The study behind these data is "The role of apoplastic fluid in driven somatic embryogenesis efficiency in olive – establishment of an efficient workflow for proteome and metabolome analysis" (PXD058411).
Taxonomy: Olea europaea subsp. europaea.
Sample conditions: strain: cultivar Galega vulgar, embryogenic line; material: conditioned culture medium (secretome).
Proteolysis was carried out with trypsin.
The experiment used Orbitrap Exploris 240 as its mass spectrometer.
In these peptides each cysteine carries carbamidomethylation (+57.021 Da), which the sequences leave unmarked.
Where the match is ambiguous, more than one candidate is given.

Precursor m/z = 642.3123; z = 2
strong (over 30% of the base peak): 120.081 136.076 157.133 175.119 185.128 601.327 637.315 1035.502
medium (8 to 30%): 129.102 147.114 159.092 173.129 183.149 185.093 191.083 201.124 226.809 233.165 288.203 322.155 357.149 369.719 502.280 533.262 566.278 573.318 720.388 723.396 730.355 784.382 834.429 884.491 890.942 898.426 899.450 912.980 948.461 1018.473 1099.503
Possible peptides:
1. AISNNFAMLM[+15.9949]R | 85%
2. AISNNFAM[+15.9949]LMR | 15%
Modified residues: oxidation on M10 | Molecular formula: C54H90N16O16S2 | Calculated monoisotopic mass: 1282.6162 Da | Error: -4.8 ppm | Backbone bonds with an ion: 7 of 10 | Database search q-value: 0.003 | Species: Olea europaea | Precursor neutral mass: 1282.610 Da | Order not fixed by the main ion series: A1-I2, S3-N4, M8-L9
Annotation under the best match:
m/z 157.13: a2
m/z 1035.50: y9-CH4SO
m/z 120.08: imm F
m/z 185.13: b2
m/z 175.12: y1
m/z 637.32: y5
m/z 1099.50: y9
m/z 898.43: y7
m/z 566.28: y4
m/z 784.38: y6
m/z 834.43: y7-CH4SO
m/z 720.39: y6-CH4SO
m/z 573.32: y5-CH4SO
m/z 201.12: internal IS
m/z 322.16: y2
m/z 173.13: internal IS-CO
m/z 502.28: y4-CH4SO